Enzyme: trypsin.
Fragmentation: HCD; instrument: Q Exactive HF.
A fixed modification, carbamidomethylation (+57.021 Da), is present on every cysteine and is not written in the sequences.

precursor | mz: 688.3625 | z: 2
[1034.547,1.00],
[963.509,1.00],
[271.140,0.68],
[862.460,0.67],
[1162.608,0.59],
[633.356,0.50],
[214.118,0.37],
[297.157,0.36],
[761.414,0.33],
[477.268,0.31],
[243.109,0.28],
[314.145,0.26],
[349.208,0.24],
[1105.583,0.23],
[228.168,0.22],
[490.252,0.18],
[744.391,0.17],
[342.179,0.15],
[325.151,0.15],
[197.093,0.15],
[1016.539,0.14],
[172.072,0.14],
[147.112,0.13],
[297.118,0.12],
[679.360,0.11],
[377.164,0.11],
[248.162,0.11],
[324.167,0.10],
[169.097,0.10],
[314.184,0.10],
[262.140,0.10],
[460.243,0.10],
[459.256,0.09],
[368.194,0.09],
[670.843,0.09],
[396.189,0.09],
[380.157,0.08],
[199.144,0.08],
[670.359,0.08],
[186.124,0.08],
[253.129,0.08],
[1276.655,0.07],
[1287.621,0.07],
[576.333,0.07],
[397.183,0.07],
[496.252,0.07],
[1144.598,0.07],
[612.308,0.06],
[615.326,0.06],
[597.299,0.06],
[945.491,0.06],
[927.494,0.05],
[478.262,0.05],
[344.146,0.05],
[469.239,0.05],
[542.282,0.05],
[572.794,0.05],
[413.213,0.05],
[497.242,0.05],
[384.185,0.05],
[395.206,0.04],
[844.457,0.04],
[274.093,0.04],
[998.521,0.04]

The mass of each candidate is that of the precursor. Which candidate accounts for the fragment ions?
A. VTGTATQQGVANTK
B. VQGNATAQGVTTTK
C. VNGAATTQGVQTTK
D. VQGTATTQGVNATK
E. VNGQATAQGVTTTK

Choice C, VNGAATTQGVQTTK. In terms of matched b and y ions, the counts are 3 for A, 4 for B, 17 for C, 4 for D and 8 for E.

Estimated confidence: near certain
Labelled peaks:
- 147.112: y1
- 248.162: y2
- 349.208: y3
- 477.268: y4
- 576.333: y5
- 633.356: y6
- 761.414: y7
- 862.460: y8
- 963.509: y9
- 1034.547: y10
- 1105.583: y11
- 1162.608: y12
- 1276.655: y13
- 214.118: b2
- 271.140: b3
- 342.179: b4
- 413.213: b5
- 459.256: y4-H2O
- 460.243: y4-NH3
- 744.391: y7-NH3
- 844.457: y8-H2O
- 945.491: y9-H2O
- 1016.539: y10-H2O
- 1144.598: y12-H2O
- 572.794: y12-H2O++
- 197.093: b2-NH3
- 253.129: b3-H2O
- 324.167: b4-H2O
- 325.151: b4-NH3
- 395.206: b5-H2O
- 396.189: b5-NH3
- 496.252: b6-H2O
- 597.299: b7-H2O
- 186.124: a2
- 314.184: a4
- 679.360: prec-H2O++
- 172.072: int NG
- 243.109: int NGA
- 314.145: int NGAA